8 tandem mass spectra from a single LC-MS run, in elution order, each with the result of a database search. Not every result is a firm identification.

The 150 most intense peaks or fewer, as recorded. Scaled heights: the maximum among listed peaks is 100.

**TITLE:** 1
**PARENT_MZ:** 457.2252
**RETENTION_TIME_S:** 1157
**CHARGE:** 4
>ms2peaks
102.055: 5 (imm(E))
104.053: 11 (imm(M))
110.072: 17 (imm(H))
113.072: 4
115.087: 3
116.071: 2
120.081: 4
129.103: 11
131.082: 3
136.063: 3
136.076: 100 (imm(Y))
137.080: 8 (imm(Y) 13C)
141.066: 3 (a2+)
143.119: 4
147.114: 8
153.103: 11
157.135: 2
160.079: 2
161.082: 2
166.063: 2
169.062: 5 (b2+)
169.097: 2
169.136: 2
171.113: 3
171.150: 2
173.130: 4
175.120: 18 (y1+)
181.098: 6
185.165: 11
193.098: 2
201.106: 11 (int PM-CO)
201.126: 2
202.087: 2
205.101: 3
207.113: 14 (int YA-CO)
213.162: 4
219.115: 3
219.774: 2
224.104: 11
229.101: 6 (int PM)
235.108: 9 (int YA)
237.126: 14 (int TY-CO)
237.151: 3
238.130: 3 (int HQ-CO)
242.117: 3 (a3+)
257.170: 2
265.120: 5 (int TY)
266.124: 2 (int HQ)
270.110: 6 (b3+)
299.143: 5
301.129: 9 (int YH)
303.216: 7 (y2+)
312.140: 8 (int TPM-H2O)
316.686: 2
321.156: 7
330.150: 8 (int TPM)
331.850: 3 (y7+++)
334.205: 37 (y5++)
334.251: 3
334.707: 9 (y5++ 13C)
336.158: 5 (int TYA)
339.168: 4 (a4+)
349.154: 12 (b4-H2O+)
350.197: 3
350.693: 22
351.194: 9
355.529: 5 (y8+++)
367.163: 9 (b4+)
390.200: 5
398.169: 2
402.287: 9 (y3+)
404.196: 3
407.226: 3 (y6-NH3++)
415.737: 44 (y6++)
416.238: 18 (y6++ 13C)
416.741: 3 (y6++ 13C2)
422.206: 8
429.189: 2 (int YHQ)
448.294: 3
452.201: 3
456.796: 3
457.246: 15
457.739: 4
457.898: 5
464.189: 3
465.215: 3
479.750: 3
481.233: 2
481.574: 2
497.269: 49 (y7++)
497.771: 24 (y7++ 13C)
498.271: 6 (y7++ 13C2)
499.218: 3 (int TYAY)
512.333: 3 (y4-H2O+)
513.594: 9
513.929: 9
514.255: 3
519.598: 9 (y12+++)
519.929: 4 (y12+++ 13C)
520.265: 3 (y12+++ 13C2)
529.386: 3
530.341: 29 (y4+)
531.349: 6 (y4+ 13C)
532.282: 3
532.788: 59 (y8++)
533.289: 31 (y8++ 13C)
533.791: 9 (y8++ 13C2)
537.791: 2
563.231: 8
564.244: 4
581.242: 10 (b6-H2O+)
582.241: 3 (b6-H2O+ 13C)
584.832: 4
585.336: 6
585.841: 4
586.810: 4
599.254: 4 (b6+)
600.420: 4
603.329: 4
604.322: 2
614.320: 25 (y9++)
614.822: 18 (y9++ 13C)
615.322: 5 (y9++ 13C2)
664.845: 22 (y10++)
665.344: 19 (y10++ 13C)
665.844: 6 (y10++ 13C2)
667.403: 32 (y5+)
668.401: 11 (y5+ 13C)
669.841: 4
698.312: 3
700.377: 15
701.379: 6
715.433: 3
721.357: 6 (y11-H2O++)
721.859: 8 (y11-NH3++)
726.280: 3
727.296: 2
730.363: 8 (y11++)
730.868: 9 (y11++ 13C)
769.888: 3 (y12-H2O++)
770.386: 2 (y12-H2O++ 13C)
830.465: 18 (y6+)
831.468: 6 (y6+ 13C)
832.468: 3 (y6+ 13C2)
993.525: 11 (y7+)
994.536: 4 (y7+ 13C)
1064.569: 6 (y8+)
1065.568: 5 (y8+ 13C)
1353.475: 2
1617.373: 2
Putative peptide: [-18.0106]-EGTPMTYAYYHQVKR 0.70

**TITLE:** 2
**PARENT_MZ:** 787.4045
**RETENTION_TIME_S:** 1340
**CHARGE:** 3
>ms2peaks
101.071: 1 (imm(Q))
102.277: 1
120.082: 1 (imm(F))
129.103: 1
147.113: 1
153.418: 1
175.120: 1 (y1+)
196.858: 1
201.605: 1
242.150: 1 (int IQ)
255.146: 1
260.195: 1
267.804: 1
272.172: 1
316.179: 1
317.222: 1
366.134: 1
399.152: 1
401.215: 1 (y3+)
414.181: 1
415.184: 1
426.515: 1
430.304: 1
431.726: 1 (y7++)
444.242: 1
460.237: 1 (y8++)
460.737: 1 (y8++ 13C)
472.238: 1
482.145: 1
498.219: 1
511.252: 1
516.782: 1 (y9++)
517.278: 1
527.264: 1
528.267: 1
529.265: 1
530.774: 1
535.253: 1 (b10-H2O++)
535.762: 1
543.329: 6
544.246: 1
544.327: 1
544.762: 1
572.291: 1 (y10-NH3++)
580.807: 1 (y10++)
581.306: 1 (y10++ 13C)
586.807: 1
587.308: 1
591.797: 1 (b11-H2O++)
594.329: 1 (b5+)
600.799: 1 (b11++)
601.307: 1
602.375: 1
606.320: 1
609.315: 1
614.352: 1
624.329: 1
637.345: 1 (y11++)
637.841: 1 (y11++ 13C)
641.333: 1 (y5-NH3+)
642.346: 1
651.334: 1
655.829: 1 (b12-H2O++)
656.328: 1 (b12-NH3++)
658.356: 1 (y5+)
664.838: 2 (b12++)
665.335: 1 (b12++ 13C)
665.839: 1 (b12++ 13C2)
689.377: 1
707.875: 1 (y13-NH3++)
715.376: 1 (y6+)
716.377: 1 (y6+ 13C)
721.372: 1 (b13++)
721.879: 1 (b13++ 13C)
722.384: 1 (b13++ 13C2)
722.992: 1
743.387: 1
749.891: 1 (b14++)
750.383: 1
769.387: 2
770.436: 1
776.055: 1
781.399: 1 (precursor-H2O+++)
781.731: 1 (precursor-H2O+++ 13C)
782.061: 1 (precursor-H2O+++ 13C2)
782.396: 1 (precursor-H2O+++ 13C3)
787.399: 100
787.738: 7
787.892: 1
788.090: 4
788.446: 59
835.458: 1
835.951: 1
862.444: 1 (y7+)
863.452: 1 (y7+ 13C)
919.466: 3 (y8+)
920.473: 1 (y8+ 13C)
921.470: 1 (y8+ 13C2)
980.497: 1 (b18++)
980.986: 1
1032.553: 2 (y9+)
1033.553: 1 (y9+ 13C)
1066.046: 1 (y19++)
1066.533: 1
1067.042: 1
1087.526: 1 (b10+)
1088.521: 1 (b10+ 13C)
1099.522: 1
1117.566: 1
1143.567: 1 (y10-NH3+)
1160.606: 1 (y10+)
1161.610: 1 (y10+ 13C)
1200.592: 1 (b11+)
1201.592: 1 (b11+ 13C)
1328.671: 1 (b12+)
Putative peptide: KTPE[-18.0106]RDGYSAIQLGFGEKPER 0.25 / KTPERD[-18.0106]GYSAIQLGFGEKPER 0.25 / KTPERDGYS[-18.0106]AIQLGFGEKPER 0.25 / KT[-18.0106]PERDGYSAIQLGFGEKPER 0.05
Positional isomers that this scan does not fully resolve.

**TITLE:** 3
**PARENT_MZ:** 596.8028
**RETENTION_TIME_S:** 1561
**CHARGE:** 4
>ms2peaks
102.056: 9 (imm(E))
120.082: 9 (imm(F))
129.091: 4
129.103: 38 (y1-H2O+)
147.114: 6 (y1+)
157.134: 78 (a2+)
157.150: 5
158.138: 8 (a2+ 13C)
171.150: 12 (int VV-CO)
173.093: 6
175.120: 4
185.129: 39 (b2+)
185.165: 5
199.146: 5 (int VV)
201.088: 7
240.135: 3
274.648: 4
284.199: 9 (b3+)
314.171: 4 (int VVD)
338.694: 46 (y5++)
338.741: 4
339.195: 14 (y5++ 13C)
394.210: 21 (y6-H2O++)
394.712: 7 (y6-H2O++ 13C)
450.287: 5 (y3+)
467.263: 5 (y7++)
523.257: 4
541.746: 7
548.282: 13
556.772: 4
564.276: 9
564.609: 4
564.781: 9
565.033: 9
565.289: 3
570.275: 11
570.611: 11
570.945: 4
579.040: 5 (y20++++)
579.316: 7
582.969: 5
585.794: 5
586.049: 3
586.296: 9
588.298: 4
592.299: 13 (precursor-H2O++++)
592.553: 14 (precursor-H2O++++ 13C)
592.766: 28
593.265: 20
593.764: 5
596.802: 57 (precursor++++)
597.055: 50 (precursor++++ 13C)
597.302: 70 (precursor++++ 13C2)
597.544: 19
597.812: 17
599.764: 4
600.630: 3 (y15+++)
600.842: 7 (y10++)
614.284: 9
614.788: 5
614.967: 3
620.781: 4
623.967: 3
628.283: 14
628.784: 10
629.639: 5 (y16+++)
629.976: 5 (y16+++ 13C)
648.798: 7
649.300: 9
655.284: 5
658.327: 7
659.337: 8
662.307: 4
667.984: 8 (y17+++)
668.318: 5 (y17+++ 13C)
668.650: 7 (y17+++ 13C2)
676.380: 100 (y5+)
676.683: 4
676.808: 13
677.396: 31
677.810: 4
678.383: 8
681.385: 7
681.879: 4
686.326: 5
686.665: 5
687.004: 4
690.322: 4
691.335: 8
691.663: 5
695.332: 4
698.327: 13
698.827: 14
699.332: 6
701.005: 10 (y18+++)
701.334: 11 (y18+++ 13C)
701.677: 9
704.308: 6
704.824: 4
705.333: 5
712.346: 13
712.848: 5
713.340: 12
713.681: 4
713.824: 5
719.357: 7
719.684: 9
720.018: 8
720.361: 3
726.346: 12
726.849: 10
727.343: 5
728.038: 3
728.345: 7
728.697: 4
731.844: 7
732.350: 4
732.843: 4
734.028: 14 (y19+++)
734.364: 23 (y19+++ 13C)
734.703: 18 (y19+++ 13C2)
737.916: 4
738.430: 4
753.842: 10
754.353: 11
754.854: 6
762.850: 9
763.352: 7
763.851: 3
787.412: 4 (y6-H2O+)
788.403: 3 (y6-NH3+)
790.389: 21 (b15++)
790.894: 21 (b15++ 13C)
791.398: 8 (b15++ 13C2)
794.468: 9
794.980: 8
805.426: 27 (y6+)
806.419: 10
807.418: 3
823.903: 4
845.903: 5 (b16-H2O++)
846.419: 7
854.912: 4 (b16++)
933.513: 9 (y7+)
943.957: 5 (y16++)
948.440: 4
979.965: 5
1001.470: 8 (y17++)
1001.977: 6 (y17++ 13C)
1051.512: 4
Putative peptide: AIVVDSPTTFDAPVKEPERFK and a calcium ion in place of two protons (+37.947 Da), position not fixed by the fragments 0.90

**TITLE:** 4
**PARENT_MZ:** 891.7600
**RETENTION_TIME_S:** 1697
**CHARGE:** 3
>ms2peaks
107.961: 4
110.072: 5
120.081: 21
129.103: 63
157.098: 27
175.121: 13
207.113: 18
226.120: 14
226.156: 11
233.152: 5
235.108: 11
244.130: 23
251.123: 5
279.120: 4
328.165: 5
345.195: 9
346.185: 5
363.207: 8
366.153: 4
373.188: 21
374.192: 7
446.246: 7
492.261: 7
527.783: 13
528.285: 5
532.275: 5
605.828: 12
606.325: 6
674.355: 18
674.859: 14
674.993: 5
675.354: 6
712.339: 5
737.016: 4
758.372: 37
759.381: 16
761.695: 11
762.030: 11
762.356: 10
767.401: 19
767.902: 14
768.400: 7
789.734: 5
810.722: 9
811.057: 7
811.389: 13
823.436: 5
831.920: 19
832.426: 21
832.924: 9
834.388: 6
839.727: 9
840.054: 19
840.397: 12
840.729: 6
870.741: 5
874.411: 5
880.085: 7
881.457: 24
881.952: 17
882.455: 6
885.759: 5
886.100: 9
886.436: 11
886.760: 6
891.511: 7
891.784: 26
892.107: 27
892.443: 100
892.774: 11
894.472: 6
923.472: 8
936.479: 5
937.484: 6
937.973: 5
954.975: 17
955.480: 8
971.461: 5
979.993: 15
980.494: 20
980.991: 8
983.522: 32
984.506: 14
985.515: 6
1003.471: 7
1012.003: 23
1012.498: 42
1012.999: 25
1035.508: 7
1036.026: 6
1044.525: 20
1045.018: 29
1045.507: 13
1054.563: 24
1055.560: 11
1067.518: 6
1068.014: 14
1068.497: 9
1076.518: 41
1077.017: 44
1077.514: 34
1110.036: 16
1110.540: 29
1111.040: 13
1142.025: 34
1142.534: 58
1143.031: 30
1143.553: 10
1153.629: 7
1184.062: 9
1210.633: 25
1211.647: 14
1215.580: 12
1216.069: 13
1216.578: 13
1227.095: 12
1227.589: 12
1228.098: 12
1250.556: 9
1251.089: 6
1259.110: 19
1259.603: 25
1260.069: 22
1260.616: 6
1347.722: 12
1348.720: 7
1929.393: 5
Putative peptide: none found

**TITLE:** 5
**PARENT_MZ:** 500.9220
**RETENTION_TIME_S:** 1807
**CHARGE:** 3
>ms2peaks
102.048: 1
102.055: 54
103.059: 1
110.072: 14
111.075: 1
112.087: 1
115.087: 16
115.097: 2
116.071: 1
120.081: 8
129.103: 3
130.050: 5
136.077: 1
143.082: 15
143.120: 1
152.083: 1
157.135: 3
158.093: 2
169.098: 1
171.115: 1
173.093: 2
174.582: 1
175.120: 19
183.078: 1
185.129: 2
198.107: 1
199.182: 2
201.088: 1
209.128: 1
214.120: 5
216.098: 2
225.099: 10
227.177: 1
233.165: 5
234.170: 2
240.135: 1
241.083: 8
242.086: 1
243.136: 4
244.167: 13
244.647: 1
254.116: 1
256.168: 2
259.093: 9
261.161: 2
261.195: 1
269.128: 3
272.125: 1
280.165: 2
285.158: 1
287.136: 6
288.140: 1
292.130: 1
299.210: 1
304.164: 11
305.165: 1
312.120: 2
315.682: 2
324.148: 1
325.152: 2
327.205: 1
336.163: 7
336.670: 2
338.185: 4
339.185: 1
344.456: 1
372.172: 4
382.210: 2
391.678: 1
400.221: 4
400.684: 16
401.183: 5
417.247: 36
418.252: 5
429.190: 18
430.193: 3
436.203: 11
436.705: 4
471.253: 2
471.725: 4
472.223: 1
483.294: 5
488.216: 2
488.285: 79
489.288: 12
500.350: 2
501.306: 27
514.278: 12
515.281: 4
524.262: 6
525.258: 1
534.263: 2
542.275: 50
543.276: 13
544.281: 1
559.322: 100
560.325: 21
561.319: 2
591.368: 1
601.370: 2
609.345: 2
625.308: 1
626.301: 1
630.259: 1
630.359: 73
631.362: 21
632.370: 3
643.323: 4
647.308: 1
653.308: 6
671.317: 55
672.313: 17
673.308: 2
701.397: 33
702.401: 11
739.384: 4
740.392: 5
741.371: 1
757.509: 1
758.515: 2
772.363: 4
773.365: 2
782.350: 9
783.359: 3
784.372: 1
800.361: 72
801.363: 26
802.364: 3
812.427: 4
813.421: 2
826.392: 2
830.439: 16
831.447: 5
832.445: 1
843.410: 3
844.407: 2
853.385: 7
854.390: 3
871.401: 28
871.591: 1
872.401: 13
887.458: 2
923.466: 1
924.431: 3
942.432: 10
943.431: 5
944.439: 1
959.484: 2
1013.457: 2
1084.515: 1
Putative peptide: unknown

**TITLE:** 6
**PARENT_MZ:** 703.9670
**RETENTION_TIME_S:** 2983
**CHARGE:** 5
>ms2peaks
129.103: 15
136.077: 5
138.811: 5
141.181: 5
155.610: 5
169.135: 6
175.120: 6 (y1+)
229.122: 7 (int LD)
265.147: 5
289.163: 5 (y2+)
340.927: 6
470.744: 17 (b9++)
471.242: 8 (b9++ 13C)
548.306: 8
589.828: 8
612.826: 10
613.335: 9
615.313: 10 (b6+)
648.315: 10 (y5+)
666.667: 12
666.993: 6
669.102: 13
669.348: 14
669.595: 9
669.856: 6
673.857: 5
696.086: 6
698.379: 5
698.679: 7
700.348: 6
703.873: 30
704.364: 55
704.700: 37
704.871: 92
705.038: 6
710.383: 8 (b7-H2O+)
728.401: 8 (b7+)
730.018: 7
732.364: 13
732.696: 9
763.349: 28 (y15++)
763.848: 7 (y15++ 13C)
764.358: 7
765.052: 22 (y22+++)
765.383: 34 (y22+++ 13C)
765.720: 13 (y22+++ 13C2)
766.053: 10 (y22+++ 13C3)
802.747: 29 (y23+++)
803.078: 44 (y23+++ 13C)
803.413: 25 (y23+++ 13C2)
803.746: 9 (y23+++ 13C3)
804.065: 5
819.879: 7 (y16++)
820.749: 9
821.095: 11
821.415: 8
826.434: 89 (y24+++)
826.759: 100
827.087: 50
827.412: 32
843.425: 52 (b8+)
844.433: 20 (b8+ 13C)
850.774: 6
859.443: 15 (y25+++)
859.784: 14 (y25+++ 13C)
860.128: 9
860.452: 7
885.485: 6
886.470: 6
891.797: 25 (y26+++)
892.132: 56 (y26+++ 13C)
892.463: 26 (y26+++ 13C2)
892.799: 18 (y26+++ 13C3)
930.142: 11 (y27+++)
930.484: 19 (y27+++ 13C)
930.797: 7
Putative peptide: KVNGESLDPVALVEKLNALGGANGIGVVDMVENR + a calcium ion in place of two protons (+37.947 Da) (site open) 0.40

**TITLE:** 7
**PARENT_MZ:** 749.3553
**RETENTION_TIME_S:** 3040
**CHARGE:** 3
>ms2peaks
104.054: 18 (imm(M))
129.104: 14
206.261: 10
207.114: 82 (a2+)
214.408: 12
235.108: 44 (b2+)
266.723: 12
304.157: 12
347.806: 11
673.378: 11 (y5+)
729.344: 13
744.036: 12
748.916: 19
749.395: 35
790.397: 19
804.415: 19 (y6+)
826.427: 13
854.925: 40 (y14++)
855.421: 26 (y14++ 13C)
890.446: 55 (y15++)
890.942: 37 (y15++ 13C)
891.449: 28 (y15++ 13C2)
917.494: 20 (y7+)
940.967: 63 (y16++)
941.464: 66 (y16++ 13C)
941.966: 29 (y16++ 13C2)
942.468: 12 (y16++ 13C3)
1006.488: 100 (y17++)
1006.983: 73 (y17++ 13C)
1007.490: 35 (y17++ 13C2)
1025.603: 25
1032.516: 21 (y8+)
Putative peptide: SFMTAEQVQVADLMQQLER with a sodium ion in place of a proton (+21.982 Da); the site is not settled 0.40

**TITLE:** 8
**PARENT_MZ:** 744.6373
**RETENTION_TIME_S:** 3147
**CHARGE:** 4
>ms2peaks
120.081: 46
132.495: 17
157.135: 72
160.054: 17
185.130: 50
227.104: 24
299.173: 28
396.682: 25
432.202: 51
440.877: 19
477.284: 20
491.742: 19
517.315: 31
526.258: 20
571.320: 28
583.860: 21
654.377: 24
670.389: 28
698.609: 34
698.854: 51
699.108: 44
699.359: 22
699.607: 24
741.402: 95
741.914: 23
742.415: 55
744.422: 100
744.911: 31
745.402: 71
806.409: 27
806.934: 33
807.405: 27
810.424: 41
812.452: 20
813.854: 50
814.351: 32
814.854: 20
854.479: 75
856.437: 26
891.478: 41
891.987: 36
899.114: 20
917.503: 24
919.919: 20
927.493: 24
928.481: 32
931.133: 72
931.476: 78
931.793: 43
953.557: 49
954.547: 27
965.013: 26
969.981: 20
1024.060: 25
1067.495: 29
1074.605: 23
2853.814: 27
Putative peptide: no peptide assigned

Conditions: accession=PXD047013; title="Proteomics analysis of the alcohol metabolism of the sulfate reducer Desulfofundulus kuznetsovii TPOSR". The sample originates from Desulfofundulus sp. TPOSR. Conditions of this sample: strain: TPOSR (DSM 110707); genome: GCF_011393055.1; material: cells; treatment: lactate (20 mM) as electron donor; time: mid-exponential phase. For digestion, trypsin was used. Instrument used: Orbitrap Exploris 480. Fragmentation used: HCD.